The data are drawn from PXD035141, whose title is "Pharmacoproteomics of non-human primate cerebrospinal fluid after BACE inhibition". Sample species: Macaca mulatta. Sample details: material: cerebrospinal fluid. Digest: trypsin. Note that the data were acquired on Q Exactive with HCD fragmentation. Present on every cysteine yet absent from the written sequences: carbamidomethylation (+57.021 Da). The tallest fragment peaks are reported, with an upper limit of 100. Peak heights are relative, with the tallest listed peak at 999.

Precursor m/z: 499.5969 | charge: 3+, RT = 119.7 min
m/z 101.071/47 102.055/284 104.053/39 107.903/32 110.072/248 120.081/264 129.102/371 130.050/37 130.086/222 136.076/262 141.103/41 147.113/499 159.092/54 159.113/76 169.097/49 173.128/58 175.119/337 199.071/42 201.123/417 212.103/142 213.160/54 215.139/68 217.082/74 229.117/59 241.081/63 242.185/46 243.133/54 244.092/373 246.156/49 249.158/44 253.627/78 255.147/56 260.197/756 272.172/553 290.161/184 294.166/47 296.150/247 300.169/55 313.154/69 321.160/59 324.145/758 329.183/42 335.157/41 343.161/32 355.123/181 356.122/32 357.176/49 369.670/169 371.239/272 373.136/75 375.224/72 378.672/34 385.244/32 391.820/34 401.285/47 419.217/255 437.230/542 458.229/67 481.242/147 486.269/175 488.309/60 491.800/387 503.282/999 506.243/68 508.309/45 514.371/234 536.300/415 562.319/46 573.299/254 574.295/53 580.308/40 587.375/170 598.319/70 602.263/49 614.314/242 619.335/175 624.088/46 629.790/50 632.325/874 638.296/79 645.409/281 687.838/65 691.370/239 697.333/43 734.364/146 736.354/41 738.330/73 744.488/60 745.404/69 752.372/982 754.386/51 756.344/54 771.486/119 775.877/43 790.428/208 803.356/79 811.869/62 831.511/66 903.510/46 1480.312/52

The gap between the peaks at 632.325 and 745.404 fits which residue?
The gap is 113.079, which matches leucine or isoleucine (L/I), residue mass 113.084.

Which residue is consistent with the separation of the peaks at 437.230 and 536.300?
Taking the difference yields 99.070, in agreement with valine (V), residue mass 99.068.

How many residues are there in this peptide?
13 residues long.

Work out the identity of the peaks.
m/z 147.11: y1
m/z 260.20: y2
m/z 375.22: y3
m/z 503.28: y5
m/z 632.33: y6
m/z 745.40: y7
m/z 481.24: y9^2+
m/z 324.15: b2
m/z 437.23: b3
m/z 536.30: b4
m/z 752.37: b6
m/z 129.10: y1-H2O
m/z 130.09: y1-NH3
m/z 242.19: y2-H2O
m/z 614.31: y6-H2O
m/z 419.22: b3-H2O
m/z 619.34: b5-H2O
m/z 734.36: b6-H2O
m/z 296.15: a2
m/z 173.13: internal VT-CO
m/z 199.07: internal TD-H2O
m/z 201.12: internal VT
m/z 213.16: internal LV
m/z 215.14: internal IE-CO
m/z 217.08: internal TD
m/z 229.12: internal DI
m/z 243.13: internal IE
m/z 244.09: internal GAD
m/z 300.17: internal WL
m/z 357.18: internal GADL
m/z 373.14: internal EGAD
m/z 102.06: imm(E)
m/z 110.07: imm(H)
m/z 159.09: imm(W)

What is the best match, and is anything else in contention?
HWLVTDIEGADLK [firm]

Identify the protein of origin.
Phosphatidylethanolamine binding protein 4 (PEBP4, F6S0N0), residues 112 to 124.